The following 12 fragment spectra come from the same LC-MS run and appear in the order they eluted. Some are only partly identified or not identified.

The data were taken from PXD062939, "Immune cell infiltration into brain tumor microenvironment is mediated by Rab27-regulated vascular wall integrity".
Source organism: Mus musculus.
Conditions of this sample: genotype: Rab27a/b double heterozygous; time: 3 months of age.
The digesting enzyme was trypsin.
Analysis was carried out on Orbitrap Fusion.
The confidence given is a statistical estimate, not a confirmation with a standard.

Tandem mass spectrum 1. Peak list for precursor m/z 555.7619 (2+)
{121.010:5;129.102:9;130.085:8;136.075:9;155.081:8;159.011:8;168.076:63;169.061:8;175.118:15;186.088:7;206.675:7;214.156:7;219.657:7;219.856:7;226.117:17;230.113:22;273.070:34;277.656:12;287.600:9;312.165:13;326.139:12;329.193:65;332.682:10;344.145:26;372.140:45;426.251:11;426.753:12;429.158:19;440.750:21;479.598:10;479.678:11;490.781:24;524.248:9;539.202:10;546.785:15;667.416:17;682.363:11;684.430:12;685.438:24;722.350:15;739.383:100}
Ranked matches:
1) (fo)-EDVGQPQPGR | fairly high
What each peak is:
mz,ion
155.08,int(PG)
175.12,y1
186.09,int(GQ)
226.12,int(QP)
273.07,b2
277.66,y5++
312.17,y3-NH3
329.19,y3
344.15,a3
372.14,b3
429.16,b4
682.36,y6
722.35,y7-NH3
739.38,y7

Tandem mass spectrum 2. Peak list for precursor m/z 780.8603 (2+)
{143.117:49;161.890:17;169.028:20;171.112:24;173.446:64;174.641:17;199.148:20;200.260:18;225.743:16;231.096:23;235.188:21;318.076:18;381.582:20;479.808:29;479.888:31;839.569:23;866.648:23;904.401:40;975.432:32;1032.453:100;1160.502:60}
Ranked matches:
1) AVTEQGAELS(fo)NEER | very low
What each peak is:
mz,ion
143.12,a2
171.11,b2
231.10,int(TE)
904.40,y7
975.43,y8
1032.45,y9
1160.50,y10

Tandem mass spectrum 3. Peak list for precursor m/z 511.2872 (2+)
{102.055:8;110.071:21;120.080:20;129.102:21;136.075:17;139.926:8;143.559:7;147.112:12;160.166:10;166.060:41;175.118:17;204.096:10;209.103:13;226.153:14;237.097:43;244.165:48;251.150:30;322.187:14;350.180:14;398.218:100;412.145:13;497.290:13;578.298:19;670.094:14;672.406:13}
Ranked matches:
1) (fo)-HALLDVTPK | fairly high
What each peak is:
mz,ion
110.07,imm(H)
129.10,y1-H2O
147.11,y1
166.06,b1
209.10,a2
226.15,y2-H2O
237.10,b2
244.17,y2
322.19,a3
350.18,b3
578.30,b5

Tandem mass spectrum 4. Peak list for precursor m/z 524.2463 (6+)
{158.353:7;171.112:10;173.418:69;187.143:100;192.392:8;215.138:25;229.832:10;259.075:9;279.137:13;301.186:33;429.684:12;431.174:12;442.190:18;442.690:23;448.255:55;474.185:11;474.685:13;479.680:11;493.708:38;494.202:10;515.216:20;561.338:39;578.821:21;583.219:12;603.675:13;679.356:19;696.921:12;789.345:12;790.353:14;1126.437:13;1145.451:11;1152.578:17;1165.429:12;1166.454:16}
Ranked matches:
1) TLTPGGHAEHDGQPYC[+58.0055]HKPC[+58.0055]YGILFGPK at M+1 | low
What each peak is:
mz,ion
187.14,a2
215.14,b2
301.19,y3
448.26,y4
561.34,y5
1152.58,y10

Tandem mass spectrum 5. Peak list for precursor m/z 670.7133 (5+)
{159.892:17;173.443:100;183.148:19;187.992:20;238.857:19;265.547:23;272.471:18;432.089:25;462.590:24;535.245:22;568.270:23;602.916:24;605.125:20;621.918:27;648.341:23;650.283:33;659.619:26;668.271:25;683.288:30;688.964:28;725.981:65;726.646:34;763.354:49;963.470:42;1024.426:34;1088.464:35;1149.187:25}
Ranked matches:
1) RGDEHHYQC[+58.0055]QVEHEGLAQPLTVDLDSSAR at M+1 | fairly high
What each peak is:
mz,ion
535.25,y5
602.92,b14+++
621.92,b15+++
648.34,y6
659.62,b16+++
683.29,b17+++
725.98,b18+++
763.35,y7
963.47,y9
1024.43,b17++
1088.46,b18++

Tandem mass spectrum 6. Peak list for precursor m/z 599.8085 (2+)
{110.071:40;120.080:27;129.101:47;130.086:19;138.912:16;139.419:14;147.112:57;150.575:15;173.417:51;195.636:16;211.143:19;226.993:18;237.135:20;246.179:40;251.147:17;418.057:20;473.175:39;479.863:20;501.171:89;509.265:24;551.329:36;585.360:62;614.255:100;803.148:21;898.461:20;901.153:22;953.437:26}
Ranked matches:
1) (fo)-YDGHLPIEVK | very low
What each peak is:
mz,ion
110.07,imm(H)
129.10,y1-H2O
130.09,y1-NH3
147.11,y1
211.14,int(LP)
246.18,y2
251.15,int(HL)
473.18,a4
501.17,b4
585.36,y5
614.26,b5
953.44,b8

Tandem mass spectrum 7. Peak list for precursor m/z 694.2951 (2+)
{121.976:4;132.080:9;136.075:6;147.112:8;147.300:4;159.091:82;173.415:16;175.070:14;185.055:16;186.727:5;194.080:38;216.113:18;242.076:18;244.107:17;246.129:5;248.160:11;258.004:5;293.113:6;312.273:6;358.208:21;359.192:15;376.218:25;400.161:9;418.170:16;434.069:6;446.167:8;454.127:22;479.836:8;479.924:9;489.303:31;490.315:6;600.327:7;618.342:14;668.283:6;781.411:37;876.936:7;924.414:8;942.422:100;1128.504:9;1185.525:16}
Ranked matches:
1) DSGWC[+58.0055]YEIQTK | fairly high
What each peak is:
mz,ion
136.08,imm(Y)
147.11,y1
159.09,imm(W)
175.07,a2
185.06,b2-H2O
216.11,int(GW-CO)
242.08,b3-H2O
244.11,int(GW)
248.16,y2
293.11,int(YE)
358.21,y3-H2O
359.19,y3-NH3
376.22,y3
418.17,a4
446.17,b4
454.13,int(C[+58.0055]YE)
489.30,y4
618.34,y5
781.41,y6
924.41,y7-H2O
942.42,y7
1128.50,y8
1185.53,y9

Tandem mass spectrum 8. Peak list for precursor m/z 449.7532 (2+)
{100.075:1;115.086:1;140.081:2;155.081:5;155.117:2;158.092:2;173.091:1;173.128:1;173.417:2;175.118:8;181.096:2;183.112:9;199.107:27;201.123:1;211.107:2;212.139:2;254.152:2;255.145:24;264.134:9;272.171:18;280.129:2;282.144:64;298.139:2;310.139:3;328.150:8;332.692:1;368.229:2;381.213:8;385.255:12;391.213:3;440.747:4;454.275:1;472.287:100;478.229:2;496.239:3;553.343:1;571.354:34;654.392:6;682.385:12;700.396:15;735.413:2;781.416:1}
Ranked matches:
1) (fo)-AVEVSLPR | medium
What each peak is:
mz,ion
158.09,y1-NH3
173.13,int(SL-CO)
175.12,y1
181.10,b2-H2O
183.11,int(SL-H2O)
199.11,b2
201.12,int(SL)
255.15,y2-NH3
272.17,y2
310.14,b3-H2O
328.15,b3
368.23,y3-NH3
385.26,y3
440.75,prec-H2O++
454.28,y4-H2O
472.29,y4
496.24,b5-H2O
553.34,y5-H2O
571.35,y5
682.39,y6-H2O
700.40,y6

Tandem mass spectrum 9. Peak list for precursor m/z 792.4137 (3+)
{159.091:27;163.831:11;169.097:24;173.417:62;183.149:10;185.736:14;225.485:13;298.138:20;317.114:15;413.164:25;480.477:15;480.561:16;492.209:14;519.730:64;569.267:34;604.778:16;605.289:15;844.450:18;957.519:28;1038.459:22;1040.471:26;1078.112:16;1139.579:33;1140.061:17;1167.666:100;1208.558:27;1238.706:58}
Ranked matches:
1) PAEDLC[+58.0055]TLHVAPILDNQAVAVK | fairly high
What each peak is:
mz,ion
169.10,b2
298.14,b3
413.16,b4
519.73,b9++
569.27,b10++
604.78,b11++
844.45,y8
957.52,y9
1038.46,b9
1139.58,y21++
1167.67,y11
1208.56,b11
1238.71,y12

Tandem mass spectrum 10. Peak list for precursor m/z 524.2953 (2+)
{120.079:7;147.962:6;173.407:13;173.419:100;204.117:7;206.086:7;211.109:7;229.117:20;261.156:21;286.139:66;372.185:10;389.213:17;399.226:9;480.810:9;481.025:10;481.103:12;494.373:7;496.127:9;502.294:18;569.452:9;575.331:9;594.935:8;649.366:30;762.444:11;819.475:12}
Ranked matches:
1) (fo)-TVGLFLQGGK | fairly high
What each peak is:
mz,ion
120.08,imm(F)
211.11,b2-H2O
229.12,b2
261.16,y3
286.14,b3
372.19,y4-NH3
389.21,y4
399.23,b4
502.29,y5
649.37,y6
762.44,y7
819.48,y8

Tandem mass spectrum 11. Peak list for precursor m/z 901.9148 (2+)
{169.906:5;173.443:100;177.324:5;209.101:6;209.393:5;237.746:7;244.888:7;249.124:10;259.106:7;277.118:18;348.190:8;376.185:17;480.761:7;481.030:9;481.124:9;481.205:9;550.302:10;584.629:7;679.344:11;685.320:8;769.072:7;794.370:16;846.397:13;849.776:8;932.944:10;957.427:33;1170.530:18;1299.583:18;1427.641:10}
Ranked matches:
1) (fo)-TFVQENVYDEFVER | medium
2) T(fo)FVQENVYDEFVER | very low
The site of the modification is ambiguous.
What each peak is (best match):
mz,ion
249.12,a2
259.11,b2-H2O
277.12,b2
348.19,a3
376.19,b3
550.30,y4
679.34,y5
794.37,y6
846.40,b7
957.43,y7
1170.53,y9
1299.58,y10
1427.64,y11

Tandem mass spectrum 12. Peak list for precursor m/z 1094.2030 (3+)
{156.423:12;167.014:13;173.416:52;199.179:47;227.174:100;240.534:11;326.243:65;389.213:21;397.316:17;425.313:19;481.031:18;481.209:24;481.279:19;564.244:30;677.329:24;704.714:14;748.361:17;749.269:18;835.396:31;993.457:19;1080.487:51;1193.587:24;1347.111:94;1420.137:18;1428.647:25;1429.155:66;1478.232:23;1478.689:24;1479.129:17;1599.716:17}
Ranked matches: unidentified